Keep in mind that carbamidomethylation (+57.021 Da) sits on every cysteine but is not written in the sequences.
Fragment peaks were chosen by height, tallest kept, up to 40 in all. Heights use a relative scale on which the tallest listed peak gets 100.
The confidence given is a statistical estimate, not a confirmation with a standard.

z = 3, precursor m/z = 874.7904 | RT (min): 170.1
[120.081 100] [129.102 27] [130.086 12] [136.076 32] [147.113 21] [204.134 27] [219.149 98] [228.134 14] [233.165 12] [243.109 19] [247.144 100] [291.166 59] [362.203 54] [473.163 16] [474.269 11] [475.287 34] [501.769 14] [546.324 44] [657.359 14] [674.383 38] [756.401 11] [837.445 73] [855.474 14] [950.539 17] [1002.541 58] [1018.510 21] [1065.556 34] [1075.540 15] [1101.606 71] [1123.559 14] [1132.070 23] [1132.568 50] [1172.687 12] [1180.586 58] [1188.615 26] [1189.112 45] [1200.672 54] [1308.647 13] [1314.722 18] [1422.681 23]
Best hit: VFINISRGDVVNQDDLYQALASGK
Conf.: 99%
Could also be: nothing close
Explained intensity: 95%
Protein match: Glyoxylate reductase/hydroxypyruvate reductase (GRHPR, Q9UBQ7)
Measured neutral mass: 2621.349 Da
Peak annotations: y1 +K = 147.113; y2 +G = 204.134; y3 +S = 291.166; y4 +A = 362.203; y5 +L = 475.287; y6 +A = 546.324; y8 +YQ = 837.445; y9 +L = 950.539; y10 +D = 1065.556; y11 +D = 1180.586; y12 +Q = 1308.647; y13 +N = 1422.681; y19²⁺ = 1018.510; y21²⁺ +NI = 1132.070; y22²⁺ +I = 1188.615; b2 +VF = 247.144; b4 +IN = 474.269; b6 +IS = 674.383; b9 +RGD = 1002.541; b9²⁺ = 501.769; b10 +V = 1101.606; b11 +V = 1200.672; b12 +N = 1314.722; y1-H2O = 129.102; y1-NH3 = 130.086; y21-NH3²⁺ = 1123.559; b6-NH3 = 657.359; a2 = 219.149; internal IN = 228.134; internal NQ = 243.109; internal NQDD = 473.163; imm(F) = 120.081; imm(Y) = 136.076; y21²⁺+i = 1132.568; y22²⁺+i = 1189.112

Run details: The sample was sourced from Homo sapiens. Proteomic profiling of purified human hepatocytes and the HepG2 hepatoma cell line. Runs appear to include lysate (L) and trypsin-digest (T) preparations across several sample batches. Recorded for this sample: method: Q Exactive, LC-MS/MS. Fragmentation was done with HCD.